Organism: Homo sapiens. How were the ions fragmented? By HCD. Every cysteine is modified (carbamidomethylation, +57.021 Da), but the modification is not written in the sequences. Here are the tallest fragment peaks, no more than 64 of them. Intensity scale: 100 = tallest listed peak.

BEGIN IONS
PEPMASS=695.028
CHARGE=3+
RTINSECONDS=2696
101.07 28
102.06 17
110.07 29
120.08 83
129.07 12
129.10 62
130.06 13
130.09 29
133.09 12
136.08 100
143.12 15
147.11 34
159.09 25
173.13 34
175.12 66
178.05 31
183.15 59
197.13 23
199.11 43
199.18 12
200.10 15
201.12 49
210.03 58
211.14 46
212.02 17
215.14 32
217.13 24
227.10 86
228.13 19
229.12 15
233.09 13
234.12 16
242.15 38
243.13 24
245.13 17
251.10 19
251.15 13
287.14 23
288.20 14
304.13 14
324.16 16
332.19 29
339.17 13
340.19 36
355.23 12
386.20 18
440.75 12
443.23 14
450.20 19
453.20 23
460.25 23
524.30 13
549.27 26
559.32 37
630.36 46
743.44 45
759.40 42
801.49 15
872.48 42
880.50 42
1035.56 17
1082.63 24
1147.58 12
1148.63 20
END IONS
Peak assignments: y1 147.11, y3 332.19, y4 460.25, y5 559.32, y6 630.36, y7 743.44, y8 872.48, y10 1082.63, b2 251.10, b4 450.20, b5 549.27, y1-H2O 129.10, y1-NH3 130.09, y2-NH3 201.12, y4-NH3 443.23, y14-NH3 2+ 759.40, b2-H2O 233.09, b3-H2O 304.13, int(SAQ) 287.14, int(PEP) 324.16, int(EPL) 340.19, int(SAQV) 386.20, int(PEPE) 453.20, Q immonium 101.07, E immonium 102.06, Y immonium 136.08
First choice: YSAQVPEPEPLELAVQNAK
Estimated confidence: 99%
Alternative assignments: nothing close
Modifications: none
Formula: C93H147N23O31
Theoretical neutral mass: 2082.0633 Da
Protein's organism: Homo sapiens
Residues the ladder does not order: Y1-S2, A3-Q4, P6-E9, P10-L11, N17-A18